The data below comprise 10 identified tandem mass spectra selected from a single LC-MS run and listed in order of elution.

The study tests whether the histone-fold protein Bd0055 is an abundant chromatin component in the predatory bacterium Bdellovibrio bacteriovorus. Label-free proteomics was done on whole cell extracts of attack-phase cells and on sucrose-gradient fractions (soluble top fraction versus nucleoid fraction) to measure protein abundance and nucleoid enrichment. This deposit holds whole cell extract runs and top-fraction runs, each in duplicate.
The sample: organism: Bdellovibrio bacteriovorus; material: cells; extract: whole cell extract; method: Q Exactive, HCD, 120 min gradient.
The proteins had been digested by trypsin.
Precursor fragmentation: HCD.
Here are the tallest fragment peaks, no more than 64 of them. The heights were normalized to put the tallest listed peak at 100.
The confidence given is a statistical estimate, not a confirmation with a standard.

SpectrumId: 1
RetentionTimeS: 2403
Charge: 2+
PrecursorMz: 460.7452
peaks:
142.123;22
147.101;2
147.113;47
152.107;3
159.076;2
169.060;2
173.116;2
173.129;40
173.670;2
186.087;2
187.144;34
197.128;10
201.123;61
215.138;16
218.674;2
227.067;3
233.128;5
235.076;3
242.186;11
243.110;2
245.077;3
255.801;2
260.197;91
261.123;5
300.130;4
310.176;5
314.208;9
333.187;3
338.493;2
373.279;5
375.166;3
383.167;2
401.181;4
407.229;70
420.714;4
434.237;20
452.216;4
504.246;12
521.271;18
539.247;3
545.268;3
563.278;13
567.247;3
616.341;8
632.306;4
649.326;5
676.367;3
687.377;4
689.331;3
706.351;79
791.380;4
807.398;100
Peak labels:
147.113  y1+
310.176  y2+
407.229  y3+
521.271  y4+
649.326  y5+
706.351  y6+
807.398  y7+
215.138  b2+
504.246  y4-NH3+
632.306  y5-NH3+
689.331  y6-NH3+
197.128  b2-H2O+
187.144  a2+
159.076  internal-TG
186.087  internal-GQ
233.128  internal-PY-CO
243.110  internal-QN
261.123  internal-PY
300.130  internal-GQN
375.166  internal-NPY
ID: ITGQNPYK (confidence 99%)
Modifications: none | Source protein: succinate dehydrogenase (sdhA, A0A150WD54) | Position in protein: 386-393 | Organism: Bdellovibrio bacteriovorus | Stretches of unproven order: none

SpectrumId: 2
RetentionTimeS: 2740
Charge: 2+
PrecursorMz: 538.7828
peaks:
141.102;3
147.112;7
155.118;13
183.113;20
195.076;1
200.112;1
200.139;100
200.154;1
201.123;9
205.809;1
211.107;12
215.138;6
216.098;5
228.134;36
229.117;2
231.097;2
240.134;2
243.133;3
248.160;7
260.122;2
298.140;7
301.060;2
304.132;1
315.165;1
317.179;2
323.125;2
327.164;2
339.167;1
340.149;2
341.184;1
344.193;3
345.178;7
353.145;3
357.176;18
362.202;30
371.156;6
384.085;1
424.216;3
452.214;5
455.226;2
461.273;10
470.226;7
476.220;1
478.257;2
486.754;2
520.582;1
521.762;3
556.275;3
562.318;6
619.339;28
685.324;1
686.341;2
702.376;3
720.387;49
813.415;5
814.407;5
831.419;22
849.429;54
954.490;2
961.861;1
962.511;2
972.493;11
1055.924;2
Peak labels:
147.112  y1+
248.160  y2+
362.202  y3+
461.273  y4+
562.318  y5+
619.339  y6+
720.387  y7+
849.429  y8+
962.511  y9+
228.134  b2+
357.176  b3+
344.193  y3-H2O+
345.178  y3-NH3+
702.376  y7-H2O+
831.419  y8-H2O+
211.107  b2-NH3+
339.167  b3-H2O+
340.149  b3-NH3+
200.139  a2+
183.113  internal-TV-H2O
201.123  internal-TV
215.138  internal-LE-CO
216.098  internal-NT
231.097  internal-ET
243.133  internal-LE
260.122  internal-TGT
315.165  internal-TVN
ID: NLETGTVNTK (confidence 99%)
Modifications: none | Source protein: DNA topoisomerase (ATP-hydrolyzing) (B9G79_04915, A0A1Z3N696) | Position in protein: 88-97 | Organism: Bdellovibrio bacteriovorus | Stretches of unproven order: none

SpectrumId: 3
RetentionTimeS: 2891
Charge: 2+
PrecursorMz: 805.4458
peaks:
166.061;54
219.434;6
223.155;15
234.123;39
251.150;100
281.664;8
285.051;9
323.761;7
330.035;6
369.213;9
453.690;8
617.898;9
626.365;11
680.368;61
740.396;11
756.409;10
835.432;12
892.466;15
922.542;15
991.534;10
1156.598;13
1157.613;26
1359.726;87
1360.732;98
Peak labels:
626.365  y6+
892.466  y8+
991.534  y9+
1359.726  y13+
680.368  y13++
251.150  b2+
1156.598  b11+
740.396  y14-NH3++
223.155  a2+
369.213  internal-PTAV
1360.732  y13+ iso1
ID: IHPTAVVHETAHLGK (confidence 90%)
Modifications: none | Source protein: UDP-3-O-acylglucosamine N-acyltransferase (lpxD, Q6MPA8) | Position in protein: 113-127 | Organism: Bdellovibrio bacteriovorus | Stretches of unproven order: I1-H2, P3-V6, H8-E9, T10-A11, H12-K15

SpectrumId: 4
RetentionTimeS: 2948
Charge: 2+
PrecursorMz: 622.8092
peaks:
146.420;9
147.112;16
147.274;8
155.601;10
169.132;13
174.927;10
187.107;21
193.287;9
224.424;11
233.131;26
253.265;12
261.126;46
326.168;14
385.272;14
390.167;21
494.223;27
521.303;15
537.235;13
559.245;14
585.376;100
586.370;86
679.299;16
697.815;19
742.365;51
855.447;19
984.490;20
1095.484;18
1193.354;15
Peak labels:
147.112  y1+
742.365  y6+
855.447  y7+
984.490  y8+
261.126  b2+
390.167  b3+
326.168  b3-CH4SO+
233.131  a2+
ID: M[+15.9949]LEISHSFHK (confidence 90%)
Modifications: oxidation on M1 | Source protein: Glucose-6-phosphate isomerase (B9G79_14760, A0A1Z3NBC0) | Position in protein: 1-10 | Organism: Bdellovibrio bacteriovorus | Stretches of unproven order: M1-L2, S5-H9

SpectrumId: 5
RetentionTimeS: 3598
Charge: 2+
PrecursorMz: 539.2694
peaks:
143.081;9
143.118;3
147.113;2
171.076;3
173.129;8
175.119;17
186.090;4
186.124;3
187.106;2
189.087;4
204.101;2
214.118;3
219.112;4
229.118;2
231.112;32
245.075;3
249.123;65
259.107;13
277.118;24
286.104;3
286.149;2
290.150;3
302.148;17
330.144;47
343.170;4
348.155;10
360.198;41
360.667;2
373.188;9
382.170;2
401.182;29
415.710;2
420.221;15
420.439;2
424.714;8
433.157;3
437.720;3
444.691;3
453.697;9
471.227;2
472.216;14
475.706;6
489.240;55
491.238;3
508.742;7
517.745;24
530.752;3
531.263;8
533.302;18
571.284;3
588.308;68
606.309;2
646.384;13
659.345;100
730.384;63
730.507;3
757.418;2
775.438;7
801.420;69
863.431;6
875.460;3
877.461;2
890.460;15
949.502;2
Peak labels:
175.119  y1+
360.198  y3+
489.240  y4+
588.308  y5+
659.345  y6+
730.384  y7+
801.420  y8+
277.118  b2+
348.155  b3+
286.149  y2-NH3+
343.170  y3-NH3+
471.227  y4-H2O+
259.107  b2-H2O+
330.144  b3-H2O+
401.182  b4-H2O+
472.216  b5-H2O+
571.284  b6-H2O+
249.123  a2+
530.752  prec-NH3++
143.081  internal-AA
214.118  internal-AAA
219.112  internal-FA
229.118  internal-VE
290.150  internal-FAA
ID: EFAAAVEGQR (confidence 99%)
Modifications: none | Source protein: Uncharacterized protein (B9G79_05855, A0A1Z3N6P9) | Position in protein: 278-287 | Organism: Bdellovibrio bacteriovorus | Stretches of unproven order: E1-F2, G8-Q9

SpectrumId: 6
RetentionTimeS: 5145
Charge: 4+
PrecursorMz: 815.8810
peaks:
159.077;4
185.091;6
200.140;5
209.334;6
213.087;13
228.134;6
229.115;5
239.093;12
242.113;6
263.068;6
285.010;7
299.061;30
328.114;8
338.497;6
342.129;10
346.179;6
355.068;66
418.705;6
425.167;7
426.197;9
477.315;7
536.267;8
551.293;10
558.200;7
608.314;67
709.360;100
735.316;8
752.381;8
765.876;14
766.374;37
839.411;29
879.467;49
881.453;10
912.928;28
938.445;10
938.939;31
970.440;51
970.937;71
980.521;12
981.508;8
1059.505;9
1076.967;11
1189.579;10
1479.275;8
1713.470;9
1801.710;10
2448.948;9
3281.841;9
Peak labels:
551.293  y4+
608.314  y5+
709.360  y6+
879.467  y8+
980.521  y9+
765.876  b15++
839.411  b16++
912.928  b17++
970.440  b18++
346.179  y6-H2O++
159.077  internal-TG
185.091  internal-DP-CO
213.087  internal-DP
263.068  internal-M[+15.9949]D
328.114  internal-DPD
342.129  internal-PDE
970.937  b18++ iso1
ID: GAQEAHEAIRPAGNQFM[+15.9949]DPDETGLTGTQFR (confidence 90%)
Modifications: oxidation on M17 | Source protein: DNA topoisomerase 1 (topA, A0A1Z3NAT3) | Position in protein: 372-401 | Organism: Bdellovibrio bacteriovorus | Stretches of unproven order: G1-Q15, P19-E21, G23-L24, T27-R30

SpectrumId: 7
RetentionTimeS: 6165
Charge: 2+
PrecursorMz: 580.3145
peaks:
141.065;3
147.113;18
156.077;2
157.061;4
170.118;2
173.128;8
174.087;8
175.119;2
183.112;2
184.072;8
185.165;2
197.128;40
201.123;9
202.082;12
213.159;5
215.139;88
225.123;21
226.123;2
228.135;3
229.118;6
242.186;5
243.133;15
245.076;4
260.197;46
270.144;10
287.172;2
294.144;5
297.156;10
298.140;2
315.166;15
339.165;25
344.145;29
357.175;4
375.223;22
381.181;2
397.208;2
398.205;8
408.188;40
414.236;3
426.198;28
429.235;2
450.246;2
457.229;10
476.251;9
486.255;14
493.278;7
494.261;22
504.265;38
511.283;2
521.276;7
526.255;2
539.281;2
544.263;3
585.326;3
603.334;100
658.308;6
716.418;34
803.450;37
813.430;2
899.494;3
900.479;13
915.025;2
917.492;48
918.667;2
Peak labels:
147.113  y1+
260.197  y2+
375.223  y3+
504.265  y4+
603.334  y5+
716.418  y6+
803.450  y7+
917.492  y8+
243.133  b2+
357.175  b3+
242.186  y2-H2O+
486.255  y4-H2O+
585.326  y5-H2O+
450.246  y8-H2O++
225.123  b2-H2O+
339.165  b3-H2O+
426.198  b4-H2O+
539.281  b5-H2O+
215.139  a2+
173.128  internal-SI-CO
174.087  internal-NS-CO
183.112  internal-SI-H2O
184.072  internal-NS-H2O
185.165  internal-IV-CO
201.123  internal-SI
202.082  internal-NS
213.159  internal-IV
228.135  internal-LN
229.118  internal-VE
245.076  internal-ED
297.156  internal-LNS-H2O
315.166  internal-LNS
344.145  internal-VED
414.236  internal-NSIV
429.235  internal-SIVE
457.229  internal-IVED
226.123  b2-H2O+ iso1
ID: ELNSIVEDLK (confidence 99%)
Modifications: none | Source protein: Polyribonucleotide nucleotidyltransferase (pnp, Q6MMS2) | Position in protein: 295-304 | Organism: Bdellovibrio bacteriovorus | Stretches of unproven order: E1-L2

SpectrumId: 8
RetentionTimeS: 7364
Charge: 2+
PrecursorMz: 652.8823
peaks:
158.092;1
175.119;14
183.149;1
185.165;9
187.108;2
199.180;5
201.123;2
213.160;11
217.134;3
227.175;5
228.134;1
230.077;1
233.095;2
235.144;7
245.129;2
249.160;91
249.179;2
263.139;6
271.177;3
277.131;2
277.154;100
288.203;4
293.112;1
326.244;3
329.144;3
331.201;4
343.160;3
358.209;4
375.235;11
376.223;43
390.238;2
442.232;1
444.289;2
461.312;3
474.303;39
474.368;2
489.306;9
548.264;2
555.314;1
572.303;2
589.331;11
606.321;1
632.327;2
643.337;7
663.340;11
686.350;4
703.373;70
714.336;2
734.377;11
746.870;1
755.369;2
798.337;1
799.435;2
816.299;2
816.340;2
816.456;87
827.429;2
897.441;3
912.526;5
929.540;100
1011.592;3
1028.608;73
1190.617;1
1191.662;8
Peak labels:
175.119  y1+
288.203  y2+
375.235  y3+
474.303  y4+
589.331  y5+
703.373  y6+
816.456  y7+
929.540  y8+
1028.608  y9+
1191.662  y10+
277.154  b2+
376.223  b3+
489.306  b4+
158.092  y1-NH3+
271.177  y2-NH3+
572.303  y5-NH3+
686.350  y6-NH3+
799.435  y7-NH3+
358.209  b3-H2O+
912.526  b8-H2O+
249.160  a2+
461.312  a4+
185.165  internal-VL-CO
187.108  internal-VS
199.180  internal-LI-CO
201.123  internal-SL
213.160  internal-VL
227.175  internal-LI
228.134  internal-IN
230.077  internal-ND
235.144  internal-YV-CO
263.139  internal-YV
326.244  internal-VLI
329.144  internal-NDV
343.160  internal-IND
442.232  internal-INDV
ID: LYVLINDVSLR (confidence 99%)
Modifications: none | Source protein: 2-keto-4-pentenoate hydratase (B9G79_16850, A0A1Z3NCE4) | Position in protein: 166-176 | Organism: Bdellovibrio bacteriovorus | Stretches of unproven order: none

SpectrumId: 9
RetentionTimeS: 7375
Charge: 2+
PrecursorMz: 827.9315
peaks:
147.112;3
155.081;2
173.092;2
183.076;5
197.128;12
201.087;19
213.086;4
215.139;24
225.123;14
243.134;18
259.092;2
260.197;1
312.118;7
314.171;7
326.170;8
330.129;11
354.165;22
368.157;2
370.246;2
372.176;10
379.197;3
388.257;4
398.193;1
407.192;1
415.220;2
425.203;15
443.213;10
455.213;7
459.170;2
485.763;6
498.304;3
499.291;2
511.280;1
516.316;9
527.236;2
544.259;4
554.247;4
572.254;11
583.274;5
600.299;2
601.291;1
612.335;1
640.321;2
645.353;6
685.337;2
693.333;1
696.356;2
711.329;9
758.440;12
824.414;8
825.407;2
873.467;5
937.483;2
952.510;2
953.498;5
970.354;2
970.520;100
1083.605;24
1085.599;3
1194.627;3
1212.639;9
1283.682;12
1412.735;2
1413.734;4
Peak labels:
147.112  y1+
260.197  y2+
388.257  y3+
516.316  y4+
645.353  y5+
758.440  y6+
873.467  y7+
970.520  y8+
485.763  y8++
1083.605  y9+
1212.639  y10+
1283.682  y11+
1412.735  y12+
243.134  b2+
372.176  b3+
443.213  b4+
572.254  b5+
685.337  b6+
370.246  y3-H2O+
498.304  y4-H2O+
499.291  y4-NH3+
952.510  y8-H2O+
953.498  y8-NH3+
1194.627  y10-H2O+
225.123  b2-H2O+
354.165  b3-H2O+
425.203  b4-H2O+
554.247  b5-H2O+
215.139  a2+
415.220  a4+
544.259  a5+
173.092  internal-EA-CO
183.076  internal-EA-H2O
201.087  internal-EA
213.086  internal-PD
312.118  internal-EAE-H2O
314.171  internal-LEA
326.170  internal-LPD
330.129  internal-EAE
455.213  internal-ELPD
583.274  internal-PDLEQ
711.329  internal-PDLEQQ
ID: ELEAELPDLEQQLK (confidence 99%)
Modifications: none | Source protein: Peptide chain release factor 1 (prfA, Q6MRK9) | Position in protein: 83-96 | Organism: Bdellovibrio bacteriovorus | Stretches of unproven order: E1-L2

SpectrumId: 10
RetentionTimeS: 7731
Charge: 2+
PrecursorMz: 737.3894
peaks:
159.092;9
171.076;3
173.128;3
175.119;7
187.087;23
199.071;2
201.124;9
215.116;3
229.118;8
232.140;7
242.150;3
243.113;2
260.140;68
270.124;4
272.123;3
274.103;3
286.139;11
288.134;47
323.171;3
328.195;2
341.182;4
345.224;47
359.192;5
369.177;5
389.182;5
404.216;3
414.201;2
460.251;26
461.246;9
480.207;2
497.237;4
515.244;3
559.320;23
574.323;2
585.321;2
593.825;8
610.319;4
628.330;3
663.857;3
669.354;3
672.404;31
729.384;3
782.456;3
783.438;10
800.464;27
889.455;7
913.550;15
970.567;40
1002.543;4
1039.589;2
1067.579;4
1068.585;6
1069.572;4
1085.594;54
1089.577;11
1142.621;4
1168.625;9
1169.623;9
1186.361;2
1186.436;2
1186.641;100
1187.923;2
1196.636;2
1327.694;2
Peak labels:
404.216  y4+
574.323  y6+
889.455  y9+
1002.543  y10+
1089.577  y11+
229.118  b2+
286.139  b3+
585.321  b6+
1327.694  b14+
328.195  y7-H2O++
201.124  a2+
ID: DLGVSLTDVIGEGAK (confidence 90%)
Modifications: none | Source protein: S1 motif domain-containing protein (Bd0954, Q6MPA5) | Position in protein: 581-595 | Organism: Bdellovibrio bacteriovorus | Stretches of unproven order: D1-L2, T7-V9, I10-G11, E12-A14